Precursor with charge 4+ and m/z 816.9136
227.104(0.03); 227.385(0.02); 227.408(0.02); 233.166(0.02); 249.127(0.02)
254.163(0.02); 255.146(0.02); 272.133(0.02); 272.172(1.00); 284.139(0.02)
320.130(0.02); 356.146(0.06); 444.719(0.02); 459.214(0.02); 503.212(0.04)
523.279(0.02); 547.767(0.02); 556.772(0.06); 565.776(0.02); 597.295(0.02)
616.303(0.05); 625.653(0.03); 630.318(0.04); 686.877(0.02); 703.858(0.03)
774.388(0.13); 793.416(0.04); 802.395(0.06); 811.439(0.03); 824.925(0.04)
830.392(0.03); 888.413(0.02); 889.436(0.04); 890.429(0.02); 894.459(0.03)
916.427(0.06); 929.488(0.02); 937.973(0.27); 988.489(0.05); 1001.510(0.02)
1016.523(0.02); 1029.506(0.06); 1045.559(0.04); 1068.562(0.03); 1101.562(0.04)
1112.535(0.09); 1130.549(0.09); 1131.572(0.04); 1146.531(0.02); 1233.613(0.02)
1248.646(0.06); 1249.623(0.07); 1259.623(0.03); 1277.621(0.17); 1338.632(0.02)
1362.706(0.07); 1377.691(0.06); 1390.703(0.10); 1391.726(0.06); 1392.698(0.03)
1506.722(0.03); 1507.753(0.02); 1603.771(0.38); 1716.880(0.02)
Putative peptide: SMTPDREVITFIPEEFIVDGFQGIRDPR [highly likely, 90%]
PTMs: none | Molecular formula: C146H226N38O45S | Source protein: Cell division protein FtsA (ftsA, A0A0H2ZPT5) | Taxon: Streptococcus pneumoniae | Residues the ladder does not order: S1-T3, P4-V8, E15-F16, V18-D19, G20-D26, P27-R28
Peak annotations: y2 = 272.172; y9 = 1045.559; y9^2+ = 523.279; y11^2+ = 630.318; y12^2+ = 686.877; y14^2+ = 824.925; y15^2+ = 889.436; y16^2+ = 937.973; y16^3+ = 625.653; b3 = 320.130; b8 = 916.427; b9 = 1029.506; b10 = 1130.549; b10^2+ = 565.776; b11 = 1277.621; b12 = 1390.703; y2-H2O = 254.163; y2-NH3 = 255.146; b10-H2O = 1112.535; b10-H2O^2+ = 556.772; b11-H2O = 1259.623; b19-H2O^2+ = 1101.562; a9 = 1001.510; a11 = 1249.623; a12 = 1362.706; internal PE = 227.104; internal DR = 272.133; internal PEE = 356.146; internal PEEF = 503.212; internal PDREV = 597.295

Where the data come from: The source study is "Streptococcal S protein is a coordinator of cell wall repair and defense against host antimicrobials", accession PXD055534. The sample material stems from Streptococcus pneumoniae D39. Sample details: strain: D39; material: cell lysate; medium: C+Y medium; time: exponential phase (OD600 0.2); extract: GFP-Trap pull-down. Digestion enzyme: trypsin. Instrument = Orbitrap Exploris 480.